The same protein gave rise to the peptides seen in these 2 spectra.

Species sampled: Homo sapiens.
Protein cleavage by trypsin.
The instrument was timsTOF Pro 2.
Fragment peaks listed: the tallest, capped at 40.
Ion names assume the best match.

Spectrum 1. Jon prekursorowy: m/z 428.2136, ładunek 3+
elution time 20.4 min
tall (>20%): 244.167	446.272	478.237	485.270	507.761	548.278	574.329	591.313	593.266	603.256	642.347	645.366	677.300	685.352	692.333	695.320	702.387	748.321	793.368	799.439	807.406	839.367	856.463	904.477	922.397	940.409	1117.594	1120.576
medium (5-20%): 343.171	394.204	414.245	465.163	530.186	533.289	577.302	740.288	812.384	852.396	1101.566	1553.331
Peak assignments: 244.167: y2+ +PK | 591.313: y5+ +M[Oxidation]TV | 414.245: b4+ | 577.302: b5+ +Y | 692.333: b6+ +D | 839.367: b7+ +M[Oxidation] | 940.409: b8+ +T | 642.347: y6-CH4SO+ | 852.396: y7-NH3+ | 922.397: b8-H2O+ | 465.163: internal GEYD
Top candidate: VKGEYDM[Oxidation]TVPK, very high

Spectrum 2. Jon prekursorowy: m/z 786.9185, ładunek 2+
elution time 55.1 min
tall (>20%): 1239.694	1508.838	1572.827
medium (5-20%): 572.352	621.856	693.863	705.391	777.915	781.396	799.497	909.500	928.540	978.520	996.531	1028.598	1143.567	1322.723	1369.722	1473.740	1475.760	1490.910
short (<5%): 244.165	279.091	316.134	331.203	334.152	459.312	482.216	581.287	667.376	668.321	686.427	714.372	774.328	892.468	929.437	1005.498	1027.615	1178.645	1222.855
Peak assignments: 244.165: y2+ +PK | 331.203: y3+ +S | 686.427: y6+ +NLK | 799.497: y7+ +L | 928.540: y8+ +E | 1027.615: y9+ +V | 1239.694: y11+ +PD | 693.863: y12++ +M[Oxidation] | 1473.740: y13+ +S | 774.328: b7+ | 1322.723: y12-CH4SO+ | 1369.722: y12-NH3+ | 316.134: b3-H2O+ | 581.287: b6-CH4SO+ | 777.915: prec-H2O++ | 1572.827: prec+ | 668.321: internal PDVELN
Top candidate: VSM[Oxidation]PDVELNLKSPK, very high

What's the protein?
Neuroblast differentiation-associated protein AHNAK (AHNAK, Q09666).